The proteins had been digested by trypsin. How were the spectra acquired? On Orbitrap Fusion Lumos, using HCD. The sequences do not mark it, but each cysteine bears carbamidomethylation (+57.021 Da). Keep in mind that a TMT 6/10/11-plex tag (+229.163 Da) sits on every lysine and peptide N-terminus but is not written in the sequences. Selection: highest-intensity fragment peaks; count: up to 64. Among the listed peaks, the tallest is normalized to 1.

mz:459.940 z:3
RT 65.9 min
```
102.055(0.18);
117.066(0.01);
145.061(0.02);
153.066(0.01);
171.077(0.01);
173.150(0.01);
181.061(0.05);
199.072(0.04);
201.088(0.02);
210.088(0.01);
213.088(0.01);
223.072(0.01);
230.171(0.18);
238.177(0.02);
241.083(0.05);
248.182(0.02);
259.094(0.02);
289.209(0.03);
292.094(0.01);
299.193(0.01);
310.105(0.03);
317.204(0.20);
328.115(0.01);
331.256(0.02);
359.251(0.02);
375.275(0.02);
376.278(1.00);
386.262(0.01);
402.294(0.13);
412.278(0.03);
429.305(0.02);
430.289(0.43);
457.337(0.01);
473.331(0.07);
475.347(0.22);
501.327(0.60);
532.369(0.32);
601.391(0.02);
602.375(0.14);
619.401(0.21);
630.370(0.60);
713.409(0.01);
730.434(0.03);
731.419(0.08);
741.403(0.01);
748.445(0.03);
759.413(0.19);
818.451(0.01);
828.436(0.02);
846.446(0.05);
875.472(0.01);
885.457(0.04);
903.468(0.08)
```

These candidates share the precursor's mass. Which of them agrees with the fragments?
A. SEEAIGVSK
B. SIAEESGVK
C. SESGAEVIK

Option B, SIAEESGVK. Match counts for b and y ions: 4 for A, 13 for B and 2 for C.

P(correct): 0.99
Labelled peaks: 376.28 y1+, 475.35 y2+, 238.18 y2++, 532.37 y3+, 619.40 y4+, 748.45 y5+, 317.20 b1+, 430.29 b2+, 501.33 b3+, 630.37 b4+, 759.41 b5+, 846.45 b6+, 903.47 b7+, 359.25 y1-NH3+, 457.34 y2-H2O+, 601.39 y4-H2O+, 602.38 y4-NH3+, 730.43 y5-H2O+, 731.42 y5-NH3+, 412.28 b2-H2O+, 741.40 b5-H2O+, 828.44 b6-H2O+, 885.46 b7-H2O+, 289.21 a1+, 402.29 a2+, 473.33 a3+, 818.45 a6+, 875.47 a7+, 117.07 internal-SG-CO, 145.06 internal-SG, 201.09 internal-AE, 241.08 internal-EE-H2O, 259.09 internal-EE, 102.06 immonium E, 230.17 intact tag